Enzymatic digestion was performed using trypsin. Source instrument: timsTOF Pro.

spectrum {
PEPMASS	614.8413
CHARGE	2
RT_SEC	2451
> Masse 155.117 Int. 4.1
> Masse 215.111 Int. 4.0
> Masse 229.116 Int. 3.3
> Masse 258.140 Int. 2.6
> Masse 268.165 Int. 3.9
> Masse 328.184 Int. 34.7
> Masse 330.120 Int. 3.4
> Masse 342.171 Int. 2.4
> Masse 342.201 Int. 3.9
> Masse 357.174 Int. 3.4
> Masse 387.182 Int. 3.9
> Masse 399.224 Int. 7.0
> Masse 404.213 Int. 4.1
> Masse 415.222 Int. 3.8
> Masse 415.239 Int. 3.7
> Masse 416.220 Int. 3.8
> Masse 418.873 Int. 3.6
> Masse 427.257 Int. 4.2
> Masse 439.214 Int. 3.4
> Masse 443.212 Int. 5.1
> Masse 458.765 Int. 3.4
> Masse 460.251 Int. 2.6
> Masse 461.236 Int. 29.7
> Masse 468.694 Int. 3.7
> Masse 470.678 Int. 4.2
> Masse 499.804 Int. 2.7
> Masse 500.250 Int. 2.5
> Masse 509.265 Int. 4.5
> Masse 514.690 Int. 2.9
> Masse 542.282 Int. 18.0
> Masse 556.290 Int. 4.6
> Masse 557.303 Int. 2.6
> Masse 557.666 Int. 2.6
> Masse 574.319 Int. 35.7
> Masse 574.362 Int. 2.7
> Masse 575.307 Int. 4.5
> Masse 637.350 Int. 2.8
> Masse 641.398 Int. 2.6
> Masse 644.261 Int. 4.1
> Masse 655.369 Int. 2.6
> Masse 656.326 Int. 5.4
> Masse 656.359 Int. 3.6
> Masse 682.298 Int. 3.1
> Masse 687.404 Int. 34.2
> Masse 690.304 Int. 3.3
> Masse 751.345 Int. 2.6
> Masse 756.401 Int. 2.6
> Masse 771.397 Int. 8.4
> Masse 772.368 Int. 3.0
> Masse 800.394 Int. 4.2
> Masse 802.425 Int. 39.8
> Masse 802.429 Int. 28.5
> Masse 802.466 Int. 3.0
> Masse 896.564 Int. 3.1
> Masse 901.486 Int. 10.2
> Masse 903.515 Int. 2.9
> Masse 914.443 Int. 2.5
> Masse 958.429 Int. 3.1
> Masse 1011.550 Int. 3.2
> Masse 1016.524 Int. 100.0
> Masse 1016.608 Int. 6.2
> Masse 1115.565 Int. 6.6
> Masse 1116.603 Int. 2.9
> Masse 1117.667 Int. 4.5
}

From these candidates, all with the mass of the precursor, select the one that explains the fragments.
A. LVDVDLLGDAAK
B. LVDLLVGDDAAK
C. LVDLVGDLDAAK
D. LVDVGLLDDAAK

(A)
Matched b and y ions by option: 11 for A, 5 for B, 5 for C and 7 for D.

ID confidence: almost certain
Labelled peaks:
* 229.12 = int DL
* 328.18 = b3
* 342.20 = int DLL
* 357.17 = int LGDA
* 387.18 = y4-NH3
* 399.22 = int DLLG
* 404.21 = y4
* 427.26 = b4
* 443.21 = int DVDL
* 461.24 = y5
* 500.25 = y10-NH3²⁺
* 542.28 = b5
* 574.32 = y6
* 637.35 = b6-H2O
* 655.37 = b6
* 687.40 = y7
* 802.43 = y8
* 901.49 = y9
* 1016.52 = y10